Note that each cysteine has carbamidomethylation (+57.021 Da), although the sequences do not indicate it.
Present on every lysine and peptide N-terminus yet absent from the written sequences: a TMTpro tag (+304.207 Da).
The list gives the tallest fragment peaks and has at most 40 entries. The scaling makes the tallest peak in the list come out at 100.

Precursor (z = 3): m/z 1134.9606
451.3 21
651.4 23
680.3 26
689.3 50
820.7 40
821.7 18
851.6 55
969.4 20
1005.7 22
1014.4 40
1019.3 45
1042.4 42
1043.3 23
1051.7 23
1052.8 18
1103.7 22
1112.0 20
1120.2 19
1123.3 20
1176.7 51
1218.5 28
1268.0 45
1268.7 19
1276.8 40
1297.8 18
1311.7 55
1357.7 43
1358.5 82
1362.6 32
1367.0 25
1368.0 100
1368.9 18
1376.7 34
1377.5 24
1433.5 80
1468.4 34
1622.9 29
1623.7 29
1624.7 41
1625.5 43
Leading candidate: MEDTLEHTDKEVSVETVSILSK
Match probability: 99%
Mods: only the fixed ones; Mass error: +5.2 ppm; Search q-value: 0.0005; Residues whose order the peaks leave open: M1-D3, L5-D9, K10-E11, S13-V14, T16-V17, S18-I19
Matched peaks: 451.3: y1, 651.4: y3, 851.6: y5, 1051.7: y7, 1367.0: y10, 1014.4: y13++, 1311.7: y18++, 1362.6: y19++, 680.3: b3, 689.3: b9++, 969.4: b11++, 1019.3: b12++, 1112.0: b14++, 1176.7: b15++, 1276.8: b17++, 1433.5: b20++, 1218.5: b16-H2O++ or b16-NH3++, 1376.7: b9 or b19++, 1052.8: y7 M+1

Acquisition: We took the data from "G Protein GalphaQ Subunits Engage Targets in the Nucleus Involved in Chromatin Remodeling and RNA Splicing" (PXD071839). Sample from Homo sapiens. The sample: strain: HEK293A; material: cells; extract: streptavidin pulldown of biotinylated proteins; multiplexed conditions: Galphaq(Q209L)-TurboID, Galphaq(wild type)-TurboID, TurboID-CaaX control. The digest was prepared with trypsin. Note that the data were acquired on Orbitrap Fusion with CID fragmentation. Expect fragment mass errors of up to 0.5 m/z.